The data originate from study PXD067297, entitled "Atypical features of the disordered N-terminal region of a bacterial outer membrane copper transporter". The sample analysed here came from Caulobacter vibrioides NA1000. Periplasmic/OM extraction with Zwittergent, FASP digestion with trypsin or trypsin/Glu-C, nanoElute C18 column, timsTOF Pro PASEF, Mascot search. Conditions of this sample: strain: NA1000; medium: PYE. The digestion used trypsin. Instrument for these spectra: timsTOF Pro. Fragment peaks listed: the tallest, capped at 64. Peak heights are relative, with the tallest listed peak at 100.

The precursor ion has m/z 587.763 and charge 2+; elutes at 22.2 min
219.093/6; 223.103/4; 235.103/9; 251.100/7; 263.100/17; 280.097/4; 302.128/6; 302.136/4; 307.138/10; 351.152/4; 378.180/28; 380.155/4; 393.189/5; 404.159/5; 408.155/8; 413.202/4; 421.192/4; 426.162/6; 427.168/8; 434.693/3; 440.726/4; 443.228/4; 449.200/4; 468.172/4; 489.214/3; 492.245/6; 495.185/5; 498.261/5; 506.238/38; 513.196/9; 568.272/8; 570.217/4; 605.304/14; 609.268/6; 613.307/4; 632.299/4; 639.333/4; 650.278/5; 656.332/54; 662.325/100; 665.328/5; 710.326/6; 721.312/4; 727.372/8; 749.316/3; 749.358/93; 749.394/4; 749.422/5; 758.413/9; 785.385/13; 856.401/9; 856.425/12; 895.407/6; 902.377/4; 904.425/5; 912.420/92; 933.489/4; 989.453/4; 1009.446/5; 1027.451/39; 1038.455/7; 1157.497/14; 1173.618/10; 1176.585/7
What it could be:
#1 FDYSGVQAC[Carbamidomethyl]K: 0.99
Modifications: carbamidomethylation on C9
Chemical formula: C51H75N13O17S
Calculated monoisotopic mass: 1173.5125 Da
Matched intensity: 62%
Bond coverage: 8 of 9
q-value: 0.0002
Species: Caulobacter vibrioides
Observed mass: 1173.511 Da
Termini: one end was not made by the enzyme
Order taken from the database: C9-K10
Annotation: a2 = 235.103, int. YS = 251.100, b2 = 263.100, y2 = 307.138, y3 = 378.180, b3-H2O = 408.155, b3 = 426.162, y4-NH3 = 489.214, b4-H2O = 495.185, y4 = 506.238, b4 = 513.196, b5 = 570.217, y5 = 605.304, y6 = 662.325, y7 = 749.358, y8-NH3 = 895.407, y8 = 912.420, y9-H2O = 1009.446, y9 = 1027.451